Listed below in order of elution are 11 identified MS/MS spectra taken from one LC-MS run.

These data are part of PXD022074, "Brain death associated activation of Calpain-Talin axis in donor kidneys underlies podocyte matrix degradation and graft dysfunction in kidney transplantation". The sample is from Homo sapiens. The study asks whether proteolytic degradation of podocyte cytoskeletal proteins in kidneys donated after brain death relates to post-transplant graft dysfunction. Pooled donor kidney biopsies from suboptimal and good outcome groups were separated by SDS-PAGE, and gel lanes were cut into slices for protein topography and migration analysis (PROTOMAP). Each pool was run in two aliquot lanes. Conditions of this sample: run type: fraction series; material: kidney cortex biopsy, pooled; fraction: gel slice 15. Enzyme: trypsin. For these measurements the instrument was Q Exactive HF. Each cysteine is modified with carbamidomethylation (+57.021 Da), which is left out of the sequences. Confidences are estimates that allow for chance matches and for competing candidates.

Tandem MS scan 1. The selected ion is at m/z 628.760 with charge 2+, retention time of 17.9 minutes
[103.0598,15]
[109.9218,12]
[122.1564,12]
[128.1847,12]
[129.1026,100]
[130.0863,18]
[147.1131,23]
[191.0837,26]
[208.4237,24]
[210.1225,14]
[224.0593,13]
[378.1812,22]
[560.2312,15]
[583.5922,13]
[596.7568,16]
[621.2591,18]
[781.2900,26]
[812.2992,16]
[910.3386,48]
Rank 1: M(ox)AKECGADCAK 99%
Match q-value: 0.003
Neutral mass: 1255.505 Da
Ions assigned:
- y1-H2O, 129.1026
- y8, 910.3386
- a2, 191.0837
- y7, 781.2900
- y1, 147.1131
- y3, 378.1812
- y1-NH3, 130.0863
- y6, 621.2591
- parent-CH4SO 2+, 596.7568

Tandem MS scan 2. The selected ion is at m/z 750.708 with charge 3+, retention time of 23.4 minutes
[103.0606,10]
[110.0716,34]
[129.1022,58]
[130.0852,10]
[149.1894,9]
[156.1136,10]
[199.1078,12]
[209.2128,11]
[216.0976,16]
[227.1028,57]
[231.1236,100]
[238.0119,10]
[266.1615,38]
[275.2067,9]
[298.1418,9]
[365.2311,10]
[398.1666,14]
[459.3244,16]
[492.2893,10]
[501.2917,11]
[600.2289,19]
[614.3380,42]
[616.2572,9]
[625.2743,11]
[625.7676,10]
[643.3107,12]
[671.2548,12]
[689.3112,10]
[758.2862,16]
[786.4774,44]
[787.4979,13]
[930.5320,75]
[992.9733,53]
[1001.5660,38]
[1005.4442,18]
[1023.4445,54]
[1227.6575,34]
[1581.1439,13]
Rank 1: KHPGGGESDASPEAGSGGGGVALKK 90%
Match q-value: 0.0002
Neutral mass: 2249.102 Da
Ions assigned:
- y11, 930.5320
- y1-H2O, 129.1022
- internal PE, 227.1028
- b11, 1023.4445
- y23 2+, 992.9733
- y9, 786.4774
- y14 2+, 614.3380
- y12, 1001.5660
- b2, 266.1615
- imm(H), 110.0716
- y14, 1227.6575
- b11-H2O, 1005.4442
- y4, 459.3244
- internal AGS, 216.0976
- internal PGGGE, 398.1666
- internal PE-CO, 199.1078
- y12 2+, 501.2917
- b13 2+, 625.2743
- y1-NH3, 130.0852
- y12-H2O 2+, 492.2893
- b15 2+, 689.3112
- y8 2+, 365.2311
- y2, 275.2067

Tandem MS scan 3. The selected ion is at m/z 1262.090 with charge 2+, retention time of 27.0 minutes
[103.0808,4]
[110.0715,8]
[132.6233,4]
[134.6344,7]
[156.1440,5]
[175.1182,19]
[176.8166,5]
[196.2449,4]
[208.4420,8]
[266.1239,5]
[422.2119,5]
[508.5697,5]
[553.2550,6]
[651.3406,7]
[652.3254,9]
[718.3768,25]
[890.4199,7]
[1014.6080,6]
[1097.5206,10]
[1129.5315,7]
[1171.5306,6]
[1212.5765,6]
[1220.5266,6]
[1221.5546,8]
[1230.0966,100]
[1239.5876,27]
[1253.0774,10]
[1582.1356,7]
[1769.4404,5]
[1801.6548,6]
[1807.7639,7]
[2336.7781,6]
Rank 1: HQGVMVGM(ox)GQKDSYVGDEAQSKR 90%
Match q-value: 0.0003
Neutral mass: 2522.165 Da
Ions assigned:
- y11, 1239.5876
- y6, 718.3768
- y1, 175.1182
- y21-CH4SO 2+, 1097.5206
- parent-H2O 2+, 1253.0774
- b6, 652.3254
- imm(H), 110.0715
- y8, 890.4199
- y21 2+, 1129.5315
- b5, 553.2550
- b2, 266.1239
- b4, 422.2119

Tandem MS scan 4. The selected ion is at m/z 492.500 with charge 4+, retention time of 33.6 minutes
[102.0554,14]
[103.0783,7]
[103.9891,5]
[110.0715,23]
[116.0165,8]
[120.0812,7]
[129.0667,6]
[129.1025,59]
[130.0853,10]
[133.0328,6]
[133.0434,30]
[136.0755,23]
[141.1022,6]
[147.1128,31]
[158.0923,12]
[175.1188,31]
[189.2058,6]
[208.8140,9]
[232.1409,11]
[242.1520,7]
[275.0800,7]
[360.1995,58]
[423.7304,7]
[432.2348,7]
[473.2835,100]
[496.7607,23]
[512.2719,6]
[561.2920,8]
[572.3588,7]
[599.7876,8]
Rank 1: EKLHAVNAEECNVLQGR 99%
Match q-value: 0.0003
Neutral mass: 1965.971 Da
Ions assigned:
- y4, 473.2835
- y3, 360.1995
- y1, 175.1188
- imm(C(cam)), 133.0434
- imm(H), 110.0715
- b9 2+, 496.7607
- a1, 102.0554
- y1-NH3, 158.0923
- y2, 232.1409
- b10 2+, 561.2920
- internal LQ, 242.1520
- b8-NH3 2+, 423.7304
- y5, 572.3588
- b8 2+, 432.2348
- internal CN, 275.0800

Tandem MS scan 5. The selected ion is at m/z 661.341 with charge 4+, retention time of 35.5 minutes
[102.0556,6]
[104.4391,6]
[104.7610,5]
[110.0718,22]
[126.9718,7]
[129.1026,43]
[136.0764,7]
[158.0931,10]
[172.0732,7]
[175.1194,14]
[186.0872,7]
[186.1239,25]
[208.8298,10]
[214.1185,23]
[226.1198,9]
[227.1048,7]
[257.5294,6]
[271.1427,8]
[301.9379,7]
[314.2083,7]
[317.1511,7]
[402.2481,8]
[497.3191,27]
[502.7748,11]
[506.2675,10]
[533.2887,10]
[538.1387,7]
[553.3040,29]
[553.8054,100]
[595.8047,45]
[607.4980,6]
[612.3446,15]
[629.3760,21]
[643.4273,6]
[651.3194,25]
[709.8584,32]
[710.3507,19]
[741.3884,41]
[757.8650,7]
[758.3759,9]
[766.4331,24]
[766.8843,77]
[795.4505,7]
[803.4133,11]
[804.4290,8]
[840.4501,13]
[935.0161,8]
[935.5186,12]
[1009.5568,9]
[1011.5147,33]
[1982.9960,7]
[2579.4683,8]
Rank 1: AGDRLVEVNGVNVEGETHHQVVQR 99%
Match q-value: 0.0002
Neutral mass: 2641.335 Da
Ions assigned:
- y13 2+, 766.8843
- y10 2+, 595.8047
- b7, 741.3884
- b10, 1011.5147
- y12 2+, 709.8584
- internal VN-CO, 186.1239
- y11-H2O 2+, 651.3194
- y6, 766.4331
- internal VN, 214.1185
- imm(H), 110.0718
- y5, 629.3760
- b6, 612.3446
- y1, 175.1194
- b8, 840.4501
- y8 2+, 502.7748
- y1-NH3, 158.0931
- b10 2+, 506.2675
- y13-NH3 2+, 758.3759
- y3, 402.2481
- internal VNG, 271.1427
- y13-H2O 2+, 757.8650
- internal NG, 172.0732
- imm(E), 102.0556

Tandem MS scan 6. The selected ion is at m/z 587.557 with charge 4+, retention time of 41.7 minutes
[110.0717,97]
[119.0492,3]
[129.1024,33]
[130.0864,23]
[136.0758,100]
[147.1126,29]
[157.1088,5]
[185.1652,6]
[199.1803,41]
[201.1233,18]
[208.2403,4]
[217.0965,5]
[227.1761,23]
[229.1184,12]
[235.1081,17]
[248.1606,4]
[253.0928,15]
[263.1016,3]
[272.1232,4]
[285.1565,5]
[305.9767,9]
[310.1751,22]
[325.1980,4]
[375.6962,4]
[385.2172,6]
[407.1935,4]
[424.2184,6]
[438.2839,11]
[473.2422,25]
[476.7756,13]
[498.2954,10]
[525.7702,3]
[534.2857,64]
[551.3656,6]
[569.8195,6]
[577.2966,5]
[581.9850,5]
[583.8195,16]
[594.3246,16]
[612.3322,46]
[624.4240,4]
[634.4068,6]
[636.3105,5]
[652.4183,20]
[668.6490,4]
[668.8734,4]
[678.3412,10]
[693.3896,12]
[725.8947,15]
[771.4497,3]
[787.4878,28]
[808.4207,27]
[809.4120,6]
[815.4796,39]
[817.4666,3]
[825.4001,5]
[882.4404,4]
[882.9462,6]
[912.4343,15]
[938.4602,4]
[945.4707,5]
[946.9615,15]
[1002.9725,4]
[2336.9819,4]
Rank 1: LLVEEGCEDRILVAHDIHTK 90%
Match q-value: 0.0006
Neutral mass: 2346.199 Da
Ions assigned:
- imm(H), 110.0717
- a2, 199.1803
- y1-H2O, 129.1024
- y1, 147.1126
- y1-NH3, 130.0864
- b2, 227.1761
- y16 2+, 946.9615
- y4, 498.2954
- y15 2+ M+1, 882.9462
- y3, 385.2172
- y15 2+, 882.4404
- y16-NH3 2+, 938.4602
- y2, 248.1606
- y17-NH3 2+, 1002.9725
- y6 2+, 375.6962
Apparently also in the isolation window: RPAILTYHDVGLNYK/3 at m/z 587.32, with y2 310.1751, b3 325.1980, y3 424.2184, b5 551.3656, y5 594.3246, y6 693.3896, y7 808.4207, y8 945.4707

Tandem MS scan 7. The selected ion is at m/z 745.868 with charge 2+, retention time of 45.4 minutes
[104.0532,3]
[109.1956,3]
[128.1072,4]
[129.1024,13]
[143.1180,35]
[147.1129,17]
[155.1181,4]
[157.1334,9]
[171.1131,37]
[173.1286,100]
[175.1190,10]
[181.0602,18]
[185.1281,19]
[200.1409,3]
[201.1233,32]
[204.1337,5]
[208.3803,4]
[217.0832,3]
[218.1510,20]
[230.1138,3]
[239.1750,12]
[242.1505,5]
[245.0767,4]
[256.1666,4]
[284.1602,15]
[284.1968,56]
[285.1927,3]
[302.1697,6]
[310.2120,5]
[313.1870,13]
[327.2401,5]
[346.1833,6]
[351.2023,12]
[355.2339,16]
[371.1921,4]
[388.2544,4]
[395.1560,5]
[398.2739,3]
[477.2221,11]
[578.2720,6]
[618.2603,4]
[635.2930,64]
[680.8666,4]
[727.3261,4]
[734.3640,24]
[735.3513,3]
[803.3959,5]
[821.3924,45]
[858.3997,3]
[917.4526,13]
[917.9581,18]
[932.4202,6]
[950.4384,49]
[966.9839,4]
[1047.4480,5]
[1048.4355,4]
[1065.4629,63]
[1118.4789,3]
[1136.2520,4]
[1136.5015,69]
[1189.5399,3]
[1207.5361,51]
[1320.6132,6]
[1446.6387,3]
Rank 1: GILAADESVGTMGNR 99%
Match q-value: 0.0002
Neutral mass: 1489.721 Da
Ions assigned:
- y11, 1136.5015
- y6, 635.2930
- y10, 1065.4629
- b3, 284.1968
- y12, 1207.5361
- y9, 950.4384
- y8, 821.3924
- b2, 171.1131
- a2, 143.1180
- y7, 734.3640
- internal LA, 185.1281
- b4, 355.2339
- y4, 477.2221
- y1, 175.1190
- internal LA-CO, 157.1334
- y9-H2O, 932.4202
- y13, 1320.6132
- y3, 346.1833
- y5, 578.2720
- a4, 327.2401
- y10-H2O, 1047.4480
- internal LAAD, 371.1921
- internal DE, 245.0767
- y6-NH3, 618.2603
- internal LAA, 256.1666
- y10-NH3, 1048.4355
- imm(M), 104.0532
- internal ES, 217.0832

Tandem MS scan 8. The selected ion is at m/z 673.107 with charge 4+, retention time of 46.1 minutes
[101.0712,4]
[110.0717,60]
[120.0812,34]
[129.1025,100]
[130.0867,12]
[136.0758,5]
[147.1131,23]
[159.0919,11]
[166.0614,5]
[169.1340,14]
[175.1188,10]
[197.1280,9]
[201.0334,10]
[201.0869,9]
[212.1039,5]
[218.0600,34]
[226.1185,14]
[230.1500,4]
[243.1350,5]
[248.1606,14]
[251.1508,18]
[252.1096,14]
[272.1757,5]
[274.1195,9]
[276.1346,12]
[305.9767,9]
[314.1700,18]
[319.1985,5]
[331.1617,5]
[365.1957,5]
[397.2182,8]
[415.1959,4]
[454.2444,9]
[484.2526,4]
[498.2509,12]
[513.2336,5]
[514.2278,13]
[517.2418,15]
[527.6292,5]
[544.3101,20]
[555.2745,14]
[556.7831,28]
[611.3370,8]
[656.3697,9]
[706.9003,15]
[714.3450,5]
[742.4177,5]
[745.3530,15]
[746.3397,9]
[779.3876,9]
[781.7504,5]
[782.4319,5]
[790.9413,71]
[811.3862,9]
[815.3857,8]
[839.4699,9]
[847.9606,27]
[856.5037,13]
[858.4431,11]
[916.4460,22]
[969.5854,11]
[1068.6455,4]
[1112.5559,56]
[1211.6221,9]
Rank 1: SDKWIDIHNPATNEVIGRVPQATK 99%
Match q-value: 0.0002
Neutral mass: 2688.399 Da
Ions assigned:
- y1-H2O, 129.1025
- y15 2+, 790.9413
- imm(H), 110.0717
- y16 2+, 847.9606
- y1, 147.1131
- y5, 544.3101
- internal IH, 251.1508
- b6, 745.3530
- b4, 517.2418
- y13 2+, 706.9003
- b9 2+, 555.2745
- internal VP-CO, 169.1340
- internal PQ, 226.1185
- y2, 248.1606
- internal HN, 252.1096
- y8, 856.5037
- b8 2+, 498.2509
- y1-NH3, 130.0867
- y9, 969.5854
- imm(W), 159.0919
- b7, 858.4431
- b14 2+, 811.3862
- y8-NH3, 839.4699
- y12 2+, 656.3697
- internal VP, 197.1280
- y17 3+, 611.3370
- y15-NH3 2+, 782.4319
- b3, 331.1617
- internal PATNE, 513.2336
- y3, 319.1985
- internal IHN, 365.1957
- internal NP, 212.1039
- y15 3+, 527.6292
- y14 2+, 742.4177
- imm(Q), 101.0712
- y2-H2O, 230.1500
- y10, 1068.6455
- internal WID, 415.1959

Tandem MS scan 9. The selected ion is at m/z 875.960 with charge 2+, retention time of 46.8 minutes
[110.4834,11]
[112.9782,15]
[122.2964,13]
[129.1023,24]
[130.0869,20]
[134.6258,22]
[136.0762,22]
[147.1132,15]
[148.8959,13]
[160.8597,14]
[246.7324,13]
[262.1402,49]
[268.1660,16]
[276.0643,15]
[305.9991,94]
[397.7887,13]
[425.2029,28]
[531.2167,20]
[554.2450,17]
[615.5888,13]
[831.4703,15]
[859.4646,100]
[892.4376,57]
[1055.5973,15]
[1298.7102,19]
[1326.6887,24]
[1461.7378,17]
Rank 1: FAREEIIPVAAEYDK 90%
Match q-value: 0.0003
Neutral mass: 1749.905 Da
Ions assigned:
- b7, 859.4646
- y8, 892.4376
- y2, 262.1402
- y3, 425.2029
- b12, 1326.6887
- y1-H2O, 129.1023
- imm(Y), 136.0762
- y1-NH3, 130.0869
- a12, 1298.7102
- y4, 554.2450
- internal PVA, 268.1660
- a7, 831.4703
- y1, 147.1132
- b9, 1055.5973

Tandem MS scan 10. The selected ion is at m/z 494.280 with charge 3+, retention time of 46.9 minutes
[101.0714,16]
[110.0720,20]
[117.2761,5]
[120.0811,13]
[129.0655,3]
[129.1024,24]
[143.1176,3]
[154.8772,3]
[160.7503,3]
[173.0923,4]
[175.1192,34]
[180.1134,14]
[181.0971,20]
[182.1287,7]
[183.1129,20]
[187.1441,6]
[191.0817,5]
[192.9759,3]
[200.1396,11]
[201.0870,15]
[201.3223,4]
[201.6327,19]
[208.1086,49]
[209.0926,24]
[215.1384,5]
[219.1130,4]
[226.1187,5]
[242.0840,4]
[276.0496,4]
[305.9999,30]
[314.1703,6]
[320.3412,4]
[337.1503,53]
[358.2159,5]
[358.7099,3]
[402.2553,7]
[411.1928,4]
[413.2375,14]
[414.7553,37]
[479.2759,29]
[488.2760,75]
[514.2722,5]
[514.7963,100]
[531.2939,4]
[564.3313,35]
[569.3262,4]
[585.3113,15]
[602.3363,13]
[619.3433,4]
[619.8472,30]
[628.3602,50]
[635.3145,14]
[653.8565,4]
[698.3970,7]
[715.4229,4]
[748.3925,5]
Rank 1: QPQVAELLAEARR 99%
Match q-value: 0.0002
Neutral mass: 1479.818 Da
Ions assigned:
- y9 2+, 514.7963
- parent-H2O 3+, 488.2760
- b3-NH3, 337.1503
- y11 2+, 628.3602
- b2-H2O, 208.1086
- y7 2+, 414.7553
- y10 2+, 564.3313
- y1, 175.1192
- y11-NH3 2+, 619.8472
- y8 2+, 479.2759
- b2-NH3, 209.0926
- y3 2+, 201.6327
- a1, 101.0714
- y5-NH3, 585.3113
- internal AE, 201.0870
- b6-H2O, 635.3145
- internal VAEL, 413.2375
- y5, 602.3363
- y6-NH3, 698.3970
- y3, 402.2553
- internal AEL, 314.1703
- y4-NH3, 514.2722
- b7-H2O, 748.3925
- b2, 226.1187
- y6 2+, 358.2159
- y4, 531.2939
- y6, 715.4229
- internal AE-CO, 173.0923
- b12 2+, 653.8565

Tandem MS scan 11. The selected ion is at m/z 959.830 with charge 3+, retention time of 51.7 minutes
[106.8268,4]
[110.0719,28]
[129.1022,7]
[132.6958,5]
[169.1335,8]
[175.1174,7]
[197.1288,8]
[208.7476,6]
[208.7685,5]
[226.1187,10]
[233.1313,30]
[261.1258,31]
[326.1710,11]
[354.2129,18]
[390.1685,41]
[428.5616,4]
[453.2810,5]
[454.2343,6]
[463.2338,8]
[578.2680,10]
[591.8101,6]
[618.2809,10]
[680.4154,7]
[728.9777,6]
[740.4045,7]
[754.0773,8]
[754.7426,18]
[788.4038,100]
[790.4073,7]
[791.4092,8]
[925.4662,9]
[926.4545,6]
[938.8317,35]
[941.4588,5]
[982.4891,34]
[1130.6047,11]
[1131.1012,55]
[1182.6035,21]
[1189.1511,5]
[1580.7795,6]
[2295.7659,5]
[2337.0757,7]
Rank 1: M(ox)LEIDPQKVNINGGAVSLGHPIGMSGAR 90%
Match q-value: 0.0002
Neutral mass: 2876.468 Da
Ions assigned:
- y8, 788.4038
- b3, 390.1685
- y10, 982.4891
- b2, 261.1258
- a2, 233.1313
- imm(H), 110.0719
- y12, 1182.6035
- internal PQK, 354.2129
- b3-CH4SO, 326.1710
- y23 2+, 1130.6047
- b5, 618.2809
- y6, 578.2680
- internal PQ, 226.1187
- y9, 925.4662
- b2-CH4SO, 197.1288
- y9 2+, 463.2338
- y1, 175.1174
- b15-NH3 2+, 790.4073
- y17, 1580.7795
- y12 2+, 591.8101
- y9-H2O 2+, 454.2343
- internal PQKV, 453.2810